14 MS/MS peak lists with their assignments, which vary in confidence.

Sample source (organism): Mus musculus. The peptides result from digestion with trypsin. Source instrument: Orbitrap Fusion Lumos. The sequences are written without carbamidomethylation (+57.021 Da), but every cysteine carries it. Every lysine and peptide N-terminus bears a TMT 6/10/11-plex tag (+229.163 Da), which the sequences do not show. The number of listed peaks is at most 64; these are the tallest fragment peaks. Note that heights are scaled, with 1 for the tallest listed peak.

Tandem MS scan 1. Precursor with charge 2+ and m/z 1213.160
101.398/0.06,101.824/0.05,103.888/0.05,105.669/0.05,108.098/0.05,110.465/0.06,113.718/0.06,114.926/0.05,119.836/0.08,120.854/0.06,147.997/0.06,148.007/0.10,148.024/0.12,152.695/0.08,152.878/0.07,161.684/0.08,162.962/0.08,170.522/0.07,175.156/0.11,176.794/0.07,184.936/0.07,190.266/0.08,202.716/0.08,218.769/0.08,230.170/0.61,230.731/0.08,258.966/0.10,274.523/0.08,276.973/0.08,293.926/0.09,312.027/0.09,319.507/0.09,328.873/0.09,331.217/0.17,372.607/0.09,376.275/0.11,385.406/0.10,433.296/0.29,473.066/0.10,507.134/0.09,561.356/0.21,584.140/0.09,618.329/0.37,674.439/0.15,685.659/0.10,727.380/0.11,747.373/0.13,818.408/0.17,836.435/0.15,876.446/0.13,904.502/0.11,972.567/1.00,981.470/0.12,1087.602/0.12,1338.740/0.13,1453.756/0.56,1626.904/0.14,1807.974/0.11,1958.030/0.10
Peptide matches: {"TATDEAYKDPSNLQGK": "99%"}
Ion assignments: 376.275 = y1 | 433.296 = y2 | 561.356 = y3 | 674.439 = y4 | 972.567 = y7 | 1087.602 = y8 | 904.502 = y12(2+) | 331.217 = b1 | 618.329 = b4 | 747.373 = b5 | 818.408 = b6 | 981.470 = b7 | 1338.740 = b8 | 1453.756 = b9 | 727.380 = b9(2+) | 876.446 = b12(2+) | 230.170 = cleaved tag

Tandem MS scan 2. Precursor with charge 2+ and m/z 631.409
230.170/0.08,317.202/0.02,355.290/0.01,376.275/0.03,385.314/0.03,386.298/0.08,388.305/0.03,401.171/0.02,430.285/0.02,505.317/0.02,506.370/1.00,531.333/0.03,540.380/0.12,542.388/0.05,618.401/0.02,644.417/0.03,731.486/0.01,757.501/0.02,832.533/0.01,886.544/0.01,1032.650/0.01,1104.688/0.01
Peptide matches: {"SLTLIEK": "90%"}
Ion assignments: 376.275 = y1 | 505.317 = y2 | 618.401 = y3 | 731.486 = y4 | 832.533 = y5 | 317.202 = b1 | 430.285 = b2 | 531.333 = b3 | 644.417 = b4 | 757.501 = b5 | 886.544 = b6 | 230.170 = cleaved tag

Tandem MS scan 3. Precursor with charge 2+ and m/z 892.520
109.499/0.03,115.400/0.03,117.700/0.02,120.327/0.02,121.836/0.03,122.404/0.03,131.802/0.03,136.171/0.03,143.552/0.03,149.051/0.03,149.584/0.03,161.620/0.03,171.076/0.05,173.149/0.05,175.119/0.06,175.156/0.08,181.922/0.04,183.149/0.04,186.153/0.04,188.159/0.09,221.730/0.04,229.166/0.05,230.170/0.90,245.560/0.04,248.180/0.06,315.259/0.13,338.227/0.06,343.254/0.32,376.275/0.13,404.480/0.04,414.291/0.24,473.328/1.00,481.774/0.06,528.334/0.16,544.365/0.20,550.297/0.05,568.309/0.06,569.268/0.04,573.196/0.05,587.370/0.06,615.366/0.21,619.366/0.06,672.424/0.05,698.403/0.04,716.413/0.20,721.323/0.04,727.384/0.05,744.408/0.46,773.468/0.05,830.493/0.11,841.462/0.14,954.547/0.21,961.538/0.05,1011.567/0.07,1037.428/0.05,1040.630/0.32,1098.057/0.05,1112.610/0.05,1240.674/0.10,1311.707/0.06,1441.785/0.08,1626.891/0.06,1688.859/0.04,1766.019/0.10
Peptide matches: {"LANSEPIGTQAPK": "99%"}
Ion assignments: 376.275 = y1 | 473.328 = y2 | 544.365 = y3 | 672.424 = y4 | 773.468 = y5 | 830.493 = y6 | 1040.630 = y8 | 1441.785 = y12 | 343.254 = b1 | 414.291 = b2 | 528.334 = b3 | 615.366 = b4 | 744.408 = b5 | 841.462 = b6 | 954.547 = b7 | 1011.567 = b8 | 1112.610 = b9 | 1240.674 = b10 | 1311.707 = b11 | 727.384 = b5-17 | 315.259 = a1 | 587.370 = a4 | 716.413 = a5 | 568.309 = internal-PIGTQA | 230.170 = cleaved tag

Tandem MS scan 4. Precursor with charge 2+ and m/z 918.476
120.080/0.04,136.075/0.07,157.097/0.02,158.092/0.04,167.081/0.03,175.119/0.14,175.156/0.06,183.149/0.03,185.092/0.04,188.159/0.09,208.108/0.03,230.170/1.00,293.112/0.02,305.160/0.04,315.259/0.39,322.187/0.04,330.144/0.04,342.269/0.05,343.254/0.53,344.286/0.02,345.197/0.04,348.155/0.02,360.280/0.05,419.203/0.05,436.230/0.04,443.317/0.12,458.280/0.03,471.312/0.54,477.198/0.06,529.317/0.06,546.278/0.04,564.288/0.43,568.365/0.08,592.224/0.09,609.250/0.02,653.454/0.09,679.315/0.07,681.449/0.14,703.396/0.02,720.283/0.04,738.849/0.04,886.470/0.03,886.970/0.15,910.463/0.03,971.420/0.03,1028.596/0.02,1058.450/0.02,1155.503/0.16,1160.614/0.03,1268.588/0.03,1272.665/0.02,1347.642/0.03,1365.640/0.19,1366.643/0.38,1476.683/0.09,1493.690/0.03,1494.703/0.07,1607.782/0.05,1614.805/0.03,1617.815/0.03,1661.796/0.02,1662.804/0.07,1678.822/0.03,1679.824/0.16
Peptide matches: {"IQPLPSYEDQNFR": "99%"}
Ion assignments: 175.119 = y1 | 322.187 = y2 | 436.230 = y3 | 564.288 = y4 | 679.315 = y5 | 971.420 = y7 | 1058.450 = y8 | 1155.503 = y9 | 1268.588 = y10 | 1365.640 = y11 | 1493.690 = y12 | 343.254 = b1 | 471.312 = b2 | 568.365 = b3 | 681.449 = b4 | 1028.596 = b7 | 1272.665 = b9 | 158.092 = y1-17 | 305.160 = y2-17 | 419.203 = y3-17 | 546.278 = y4-18 | 1347.642 = y11-18 | 1476.683 = y12-17 | 315.259 = a1 | 443.317 = a2 | 653.454 = a4 | 157.097 = internal-PS-28 | 167.081 = internal-PS-18 | 185.092 = internal-PS | 293.112 = internal-YE | 330.144 = internal-PSY-18 | 348.155 = internal-PSY | 477.198 = internal-PSYE | 592.224 = internal-PSYED | 720.283 = internal-PSYEDQ | 120.080 = immonium F | 136.075 = immonium Y | 230.170 = cleaved tag

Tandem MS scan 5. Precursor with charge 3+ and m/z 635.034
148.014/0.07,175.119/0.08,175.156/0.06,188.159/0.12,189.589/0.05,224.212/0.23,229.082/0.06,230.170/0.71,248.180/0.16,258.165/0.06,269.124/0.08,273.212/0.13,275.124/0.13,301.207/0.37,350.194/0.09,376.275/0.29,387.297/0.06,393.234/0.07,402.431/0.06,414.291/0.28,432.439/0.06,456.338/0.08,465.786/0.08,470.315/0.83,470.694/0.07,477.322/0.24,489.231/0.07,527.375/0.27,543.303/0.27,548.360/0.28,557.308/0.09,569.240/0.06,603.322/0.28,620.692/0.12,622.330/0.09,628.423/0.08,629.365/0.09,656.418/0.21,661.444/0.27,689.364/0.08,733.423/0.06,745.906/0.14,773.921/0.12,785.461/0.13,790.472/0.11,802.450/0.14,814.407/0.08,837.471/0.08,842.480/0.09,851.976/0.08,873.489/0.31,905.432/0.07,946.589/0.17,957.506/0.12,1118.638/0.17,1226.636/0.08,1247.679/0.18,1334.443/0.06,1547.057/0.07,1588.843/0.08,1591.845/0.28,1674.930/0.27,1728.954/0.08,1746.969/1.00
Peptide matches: {"AIIEEGDREIATK": "99%"}
Ion assignments: 376.275 = y1 | 477.322 = y2 | 548.360 = y3 | 661.444 = y4 | 946.589 = y6 | 1118.638 = y8 | 1247.679 = y9 | 301.207 = b1 | 414.291 = b2 | 527.375 = b3 | 656.418 = b4 | 785.461 = b5 | 842.480 = b6 | 957.506 = b7 | 557.308 = b8(2+) | 273.212 = a1 | 628.423 = a4 | 629.365 = p-17(3+) | 230.170 = cleaved tag

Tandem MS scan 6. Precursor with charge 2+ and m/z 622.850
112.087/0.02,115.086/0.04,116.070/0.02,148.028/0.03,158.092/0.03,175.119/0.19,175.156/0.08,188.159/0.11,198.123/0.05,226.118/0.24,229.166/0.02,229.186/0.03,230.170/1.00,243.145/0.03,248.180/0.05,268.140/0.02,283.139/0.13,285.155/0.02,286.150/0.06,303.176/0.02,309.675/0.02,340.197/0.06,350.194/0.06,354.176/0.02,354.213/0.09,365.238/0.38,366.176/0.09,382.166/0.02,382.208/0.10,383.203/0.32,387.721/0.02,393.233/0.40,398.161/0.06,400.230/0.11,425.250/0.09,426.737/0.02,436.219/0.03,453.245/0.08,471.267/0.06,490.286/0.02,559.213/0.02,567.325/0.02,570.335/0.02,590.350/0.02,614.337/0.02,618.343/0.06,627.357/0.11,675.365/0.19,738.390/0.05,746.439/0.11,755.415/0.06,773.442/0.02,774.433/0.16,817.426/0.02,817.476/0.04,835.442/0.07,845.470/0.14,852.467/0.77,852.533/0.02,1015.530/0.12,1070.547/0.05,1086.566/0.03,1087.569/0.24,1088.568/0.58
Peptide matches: {"YPQGVAPQR": "99%"}
Ion assignments: 175.119 = y1 | 303.176 = y2 | 400.230 = y3 | 471.267 = y4 | 570.335 = y5 | 627.357 = y6 | 755.415 = y7 | 852.467 = y8 | 426.737 = y8(2+) | 393.233 = b1 | 490.286 = b2 | 618.343 = b3 | 675.365 = b4 | 774.433 = b5 | 845.470 = b6 | 158.092 = y1-17 | 286.150 = y2-17 | 383.203 = y3-17 | 738.390 = y7-17 | 835.442 = y8-17 | 365.238 = a1 | 590.350 = a3 | 746.439 = a5 | 817.476 = a6 | 614.337 = p-17(2+) | 198.123 = internal-PQ-28 | 226.118 = internal-PQ | 283.139 = internal-PQG | 285.155 = internal-QGV | 382.208 = internal-PQGV | 453.245 = internal-PQGVA | 112.087 = immonium R-17 | 230.170 = cleaved tag

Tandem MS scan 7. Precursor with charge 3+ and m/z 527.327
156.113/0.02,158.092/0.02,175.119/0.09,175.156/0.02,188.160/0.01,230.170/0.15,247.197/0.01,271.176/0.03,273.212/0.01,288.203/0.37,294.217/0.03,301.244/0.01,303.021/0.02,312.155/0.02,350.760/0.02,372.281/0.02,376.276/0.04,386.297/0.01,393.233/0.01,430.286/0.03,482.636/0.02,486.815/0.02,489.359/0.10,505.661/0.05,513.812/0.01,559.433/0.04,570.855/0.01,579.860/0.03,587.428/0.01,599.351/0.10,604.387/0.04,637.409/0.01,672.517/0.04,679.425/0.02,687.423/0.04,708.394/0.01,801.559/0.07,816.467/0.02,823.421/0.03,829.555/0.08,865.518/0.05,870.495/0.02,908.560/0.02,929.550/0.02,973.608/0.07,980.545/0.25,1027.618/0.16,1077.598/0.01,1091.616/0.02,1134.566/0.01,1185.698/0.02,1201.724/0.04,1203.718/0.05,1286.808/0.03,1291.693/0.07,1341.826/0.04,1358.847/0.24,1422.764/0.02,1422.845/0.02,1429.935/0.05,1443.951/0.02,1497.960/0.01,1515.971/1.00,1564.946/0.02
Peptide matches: {"KLEM[Oxidation]DLK": "90%"}
Ion assignments: 376.276 = y1 | 489.359 = y2 | 604.387 = y3 | 587.428 = b1 | 294.217 = b1(2+) | 350.760 = b2(2+) | 829.555 = b3 | 1091.616 = b5 | 687.423 = y4-64 | 816.467 = y5-64 | 929.550 = y6-64 | 1027.618 = b5-64 | 559.433 = a1 | 672.517 = a2 | 801.559 = a3 | 230.170 = cleaved tag

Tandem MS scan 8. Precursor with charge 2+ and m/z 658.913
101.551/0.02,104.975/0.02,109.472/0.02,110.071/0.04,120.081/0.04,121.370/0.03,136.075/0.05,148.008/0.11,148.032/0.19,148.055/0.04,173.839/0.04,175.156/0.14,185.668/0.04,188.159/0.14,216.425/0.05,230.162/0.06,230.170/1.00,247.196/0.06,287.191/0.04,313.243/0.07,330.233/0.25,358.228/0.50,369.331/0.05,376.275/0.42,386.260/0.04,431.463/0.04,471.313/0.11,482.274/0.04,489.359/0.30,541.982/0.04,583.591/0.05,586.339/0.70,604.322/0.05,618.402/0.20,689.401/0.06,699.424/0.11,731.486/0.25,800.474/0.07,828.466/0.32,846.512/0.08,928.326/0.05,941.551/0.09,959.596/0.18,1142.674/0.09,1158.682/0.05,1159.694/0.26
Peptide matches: {"QLDLELK": "65%", "QLDIELK": "35%"}
These differ only by I and L, which have the same mass.
Ion assignments under the best match: 376.275 = y1 | 489.359 = y2 | 618.402 = y3 | 731.486 = y4 | 846.512 = y5 | 959.596 = y6 | 358.228 = b1 | 471.313 = b2 | 586.339 = b3 | 699.424 = b4 | 828.466 = b5 | 941.551 = b6 | 330.233 = a1 | 800.474 = a5 | 230.170 = cleaved tag

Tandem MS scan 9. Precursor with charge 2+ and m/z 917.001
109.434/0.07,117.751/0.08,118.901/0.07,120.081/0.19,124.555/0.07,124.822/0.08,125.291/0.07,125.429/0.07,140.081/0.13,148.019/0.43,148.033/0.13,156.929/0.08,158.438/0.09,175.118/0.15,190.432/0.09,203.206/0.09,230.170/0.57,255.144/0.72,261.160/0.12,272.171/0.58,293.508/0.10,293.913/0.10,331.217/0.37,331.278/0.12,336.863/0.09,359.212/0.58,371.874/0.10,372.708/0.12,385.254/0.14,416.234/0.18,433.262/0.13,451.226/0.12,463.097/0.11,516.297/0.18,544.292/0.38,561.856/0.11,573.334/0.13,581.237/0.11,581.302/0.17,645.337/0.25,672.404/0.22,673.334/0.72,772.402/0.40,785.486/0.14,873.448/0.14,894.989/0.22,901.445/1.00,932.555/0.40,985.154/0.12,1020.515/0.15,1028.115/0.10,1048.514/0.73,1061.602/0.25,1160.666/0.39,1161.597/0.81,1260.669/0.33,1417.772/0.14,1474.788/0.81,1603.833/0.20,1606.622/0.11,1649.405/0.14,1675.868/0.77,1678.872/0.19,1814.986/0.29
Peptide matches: {"EGQEVEFLVTSLPR": "99%"}
Ion assignments: 175.118 = y1 | 272.171 = y2 | 385.254 = y3 | 573.334 = y5 | 672.404 = y6 | 785.486 = y7 | 932.555 = y8 | 1061.602 = y9 | 1160.666 = y10 | 1417.772 = y12 | 1474.788 = y13 | 359.212 = b1 | 416.234 = b2 | 544.292 = b3 | 673.334 = b4 | 772.402 = b5 | 901.445 = b6 | 1048.514 = b7 | 1161.597 = b8 | 1260.669 = b9 | 255.144 = y2-17 | 331.217 = a1 | 516.297 = a3 | 645.337 = a4 | 873.448 = a6 | 1020.515 = a7 | 261.160 = internal-FL | 120.081 = immonium F | 230.170 = cleaved tag

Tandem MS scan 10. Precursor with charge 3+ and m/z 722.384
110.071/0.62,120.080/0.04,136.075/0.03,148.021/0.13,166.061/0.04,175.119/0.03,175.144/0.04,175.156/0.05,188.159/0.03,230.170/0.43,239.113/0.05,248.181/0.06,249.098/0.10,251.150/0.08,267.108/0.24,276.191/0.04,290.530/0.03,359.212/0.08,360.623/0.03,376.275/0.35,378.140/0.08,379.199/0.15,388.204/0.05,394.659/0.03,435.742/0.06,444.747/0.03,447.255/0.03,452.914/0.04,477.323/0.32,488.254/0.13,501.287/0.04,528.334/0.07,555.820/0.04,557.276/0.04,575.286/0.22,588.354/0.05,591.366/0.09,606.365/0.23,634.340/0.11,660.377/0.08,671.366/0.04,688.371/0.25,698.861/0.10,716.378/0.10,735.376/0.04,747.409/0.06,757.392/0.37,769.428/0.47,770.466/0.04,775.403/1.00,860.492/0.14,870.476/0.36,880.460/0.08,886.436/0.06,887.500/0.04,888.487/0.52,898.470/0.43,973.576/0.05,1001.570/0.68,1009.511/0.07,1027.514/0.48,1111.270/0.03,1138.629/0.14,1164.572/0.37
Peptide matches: {"EESISILHEEYETK": "99%"}
Ion assignments: 376.275 = y1 | 477.323 = y2 | 606.365 = y3 | 769.428 = y4 | 898.470 = y5 | 1027.514 = y6 | 1164.572 = y7 | 359.212 = b1 | 488.254 = b2 | 575.286 = b3 | 688.371 = b4 | 775.403 = b5 | 888.487 = b6 | 1001.570 = b7 | 1138.629 = b8 | 634.340 = b9(2+) | 698.861 = b10(2+) | 588.354 = y3-18 | 880.460 = y5-18 | 1009.511 = y6-18 | 557.276 = b3-18 | 757.392 = b5-18 | 870.476 = b6-18 | 886.436 = b13-18(2+) | 660.377 = a4 | 747.409 = a5 | 860.492 = a6 | 973.576 = a7 | 716.378 = p-18(3+) | 239.113 = internal-HE-28 | 249.098 = internal-HE-18 | 251.150 = internal-LH | 267.108 = internal-HE | 110.071 = immonium H | 136.075 = immonium Y | 230.170 = cleaved tag

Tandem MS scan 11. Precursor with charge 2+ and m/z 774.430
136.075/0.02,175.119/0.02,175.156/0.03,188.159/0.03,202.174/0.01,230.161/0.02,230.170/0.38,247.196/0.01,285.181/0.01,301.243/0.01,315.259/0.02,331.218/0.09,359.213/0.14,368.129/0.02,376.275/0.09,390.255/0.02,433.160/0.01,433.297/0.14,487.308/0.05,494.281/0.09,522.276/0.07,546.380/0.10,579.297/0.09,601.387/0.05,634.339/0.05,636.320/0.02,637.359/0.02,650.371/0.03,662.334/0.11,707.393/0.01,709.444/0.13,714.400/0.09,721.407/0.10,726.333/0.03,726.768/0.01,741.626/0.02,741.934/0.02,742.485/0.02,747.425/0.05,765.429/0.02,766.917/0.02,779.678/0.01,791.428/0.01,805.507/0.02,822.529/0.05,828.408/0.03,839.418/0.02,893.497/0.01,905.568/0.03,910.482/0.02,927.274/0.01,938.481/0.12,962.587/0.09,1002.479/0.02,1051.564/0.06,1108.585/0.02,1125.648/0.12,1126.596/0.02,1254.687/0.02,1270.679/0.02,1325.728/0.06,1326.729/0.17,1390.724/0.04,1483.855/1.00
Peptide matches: {"EYGM[Oxidation]IYLGK": "99%"}
Ion assignments: 376.275 = y1 | 433.297 = y2 | 546.380 = y3 | 709.444 = y4 | 822.529 = y5 | 359.213 = b1 | 522.276 = b2 | 579.297 = b3 | 726.333 = b4 | 839.418 = b5 | 1002.479 = b6 | 805.507 = y5-17 | 905.568 = y6-64 | 962.587 = y7-64 | 1125.648 = y8-64 | 662.334 = b4-64 | 938.481 = b6-64 | 1051.564 = b7-64 | 1108.585 = b8-64 | 331.218 = a1 | 494.281 = a2 | 765.429 = p-18(2+) | 368.129 = internal-YGM[Oxidation] | 136.075 = immonium Y | 230.170 = cleaved tag

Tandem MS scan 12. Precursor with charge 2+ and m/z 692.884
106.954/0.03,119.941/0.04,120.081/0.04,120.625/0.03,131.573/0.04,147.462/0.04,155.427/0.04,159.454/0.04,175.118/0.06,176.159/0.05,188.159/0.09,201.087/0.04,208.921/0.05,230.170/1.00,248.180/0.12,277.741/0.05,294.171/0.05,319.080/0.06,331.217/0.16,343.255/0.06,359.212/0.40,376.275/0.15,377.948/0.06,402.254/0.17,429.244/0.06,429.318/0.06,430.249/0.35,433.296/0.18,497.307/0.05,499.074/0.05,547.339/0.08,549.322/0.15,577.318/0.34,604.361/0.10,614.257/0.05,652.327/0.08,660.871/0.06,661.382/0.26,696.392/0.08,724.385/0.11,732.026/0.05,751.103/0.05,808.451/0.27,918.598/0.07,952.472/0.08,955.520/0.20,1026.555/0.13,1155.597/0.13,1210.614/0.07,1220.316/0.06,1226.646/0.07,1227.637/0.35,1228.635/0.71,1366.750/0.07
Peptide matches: {"EAFFGGNGK": "99%"}
Ion assignments: 376.275 = y1 | 433.296 = y2 | 547.339 = y3 | 604.361 = y4 | 661.382 = y5 | 808.451 = y6 | 955.520 = y7 | 1026.555 = y8 | 359.212 = b1 | 430.249 = b2 | 577.318 = b3 | 724.385 = b4 | 952.472 = b7 | 294.171 = y4-17(2+) | 331.217 = a1 | 402.254 = a2 | 549.322 = a3 | 696.392 = a4 | 120.081 = immonium F | 230.170 = cleaved tag

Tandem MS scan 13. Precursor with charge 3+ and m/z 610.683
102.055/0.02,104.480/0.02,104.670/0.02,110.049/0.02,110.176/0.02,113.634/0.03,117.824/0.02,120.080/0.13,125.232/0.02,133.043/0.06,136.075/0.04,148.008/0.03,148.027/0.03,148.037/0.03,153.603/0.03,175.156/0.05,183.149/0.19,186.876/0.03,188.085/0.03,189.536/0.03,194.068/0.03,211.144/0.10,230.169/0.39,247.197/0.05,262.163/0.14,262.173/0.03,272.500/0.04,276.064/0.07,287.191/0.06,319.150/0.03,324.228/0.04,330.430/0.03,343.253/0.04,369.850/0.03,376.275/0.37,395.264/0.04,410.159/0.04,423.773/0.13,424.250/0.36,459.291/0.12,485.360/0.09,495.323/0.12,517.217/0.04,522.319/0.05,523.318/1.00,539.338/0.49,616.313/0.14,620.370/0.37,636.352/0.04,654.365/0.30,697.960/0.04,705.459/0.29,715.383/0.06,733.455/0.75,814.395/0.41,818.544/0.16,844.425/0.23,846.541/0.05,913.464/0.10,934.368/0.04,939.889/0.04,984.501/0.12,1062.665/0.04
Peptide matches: {"GHVPLIAVCDYK": "99%"}
Ion assignments: 376.275 = y1 | 539.338 = y2 | 654.365 = y3 | 814.395 = y4 | 913.464 = y5 | 984.501 = y6 | 287.191 = b1 | 424.250 = b2 | 523.318 = b3 | 262.163 = b3(2+) | 620.370 = b4 | 733.455 = b5 | 846.541 = b6 | 423.773 = b6(2+) | 459.291 = b7(2+) | 636.352 = y3-18 | 495.323 = a3 | 705.459 = a5 | 818.544 = a6 | 183.149 = internal-PL-28 | 211.144 = internal-PL | 276.064 = internal-CD | 324.228 = internal-PLI | 395.264 = internal-PLIA | 133.043 = immonium C(cam) | 136.075 = immonium Y | 230.169 = cleaved tag

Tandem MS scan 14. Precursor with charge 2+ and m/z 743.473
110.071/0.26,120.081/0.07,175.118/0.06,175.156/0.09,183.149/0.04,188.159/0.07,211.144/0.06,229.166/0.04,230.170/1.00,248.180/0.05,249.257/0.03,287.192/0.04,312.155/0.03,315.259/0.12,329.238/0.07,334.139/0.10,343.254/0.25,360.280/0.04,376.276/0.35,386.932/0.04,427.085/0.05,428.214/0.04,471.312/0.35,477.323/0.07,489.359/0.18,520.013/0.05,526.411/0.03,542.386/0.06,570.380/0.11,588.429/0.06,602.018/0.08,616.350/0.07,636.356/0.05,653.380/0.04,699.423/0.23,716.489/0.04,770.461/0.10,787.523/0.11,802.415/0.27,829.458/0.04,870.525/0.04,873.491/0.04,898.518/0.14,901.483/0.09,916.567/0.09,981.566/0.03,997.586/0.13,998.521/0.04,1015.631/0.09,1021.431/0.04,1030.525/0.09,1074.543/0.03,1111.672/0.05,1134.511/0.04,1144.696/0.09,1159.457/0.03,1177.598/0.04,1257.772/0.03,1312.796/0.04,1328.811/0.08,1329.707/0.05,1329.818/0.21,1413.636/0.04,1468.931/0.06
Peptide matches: {"LQVEAQVLK": "99%"}
Ion assignments: 376.276 = y1 | 489.359 = y2 | 588.429 = y3 | 716.489 = y4 | 787.523 = y5 | 916.567 = y6 | 1015.631 = y7 | 343.254 = b1 | 471.312 = b2 | 570.380 = b3 | 699.423 = b4 | 770.461 = b5 | 898.518 = b6 | 997.586 = b7 | 315.259 = a1 | 542.386 = a3 | 870.525 = a6 | 428.214 = internal-QVEA | 230.170 = cleaved tag